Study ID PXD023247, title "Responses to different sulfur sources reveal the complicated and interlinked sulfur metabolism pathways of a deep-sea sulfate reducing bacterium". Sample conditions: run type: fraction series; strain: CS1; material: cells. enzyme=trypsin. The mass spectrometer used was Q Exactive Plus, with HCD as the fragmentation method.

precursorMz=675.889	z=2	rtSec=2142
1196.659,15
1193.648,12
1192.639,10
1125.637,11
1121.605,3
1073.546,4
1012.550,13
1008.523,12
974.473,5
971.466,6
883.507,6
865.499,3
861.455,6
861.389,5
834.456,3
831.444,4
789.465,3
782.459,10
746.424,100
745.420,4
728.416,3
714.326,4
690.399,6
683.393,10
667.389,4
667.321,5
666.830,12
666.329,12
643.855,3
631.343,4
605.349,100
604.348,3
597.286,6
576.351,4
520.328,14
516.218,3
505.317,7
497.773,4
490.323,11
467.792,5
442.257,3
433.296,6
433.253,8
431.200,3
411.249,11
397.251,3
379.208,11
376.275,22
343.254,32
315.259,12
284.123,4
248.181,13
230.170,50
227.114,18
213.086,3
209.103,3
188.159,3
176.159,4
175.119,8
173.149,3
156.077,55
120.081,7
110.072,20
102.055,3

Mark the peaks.
605.35,b3
746.42,y5
230.17,tag ion
343.25,b1
376.28,y1
520.33,y3
1008.52,y7
315.26,a1
490.32,b2
120.08,F immonium
861.46,y6
433.30,y2
831.44,b5
102.06,E immonium
728.42,y5-H2O
213.09,int DP

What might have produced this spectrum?
[TMT6plex]-LFDPESGK[TMT6plex] (prob. 0.99)

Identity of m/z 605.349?
The ion b3 gives the peak at m/z 605.349; it corresponds to the first 3 residues (LFD), charge 1+.

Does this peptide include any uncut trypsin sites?
No missed cleavages.

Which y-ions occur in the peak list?
y1, y2, y3, y5, y6 and y7.

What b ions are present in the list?
b1, b2, b3 and b5.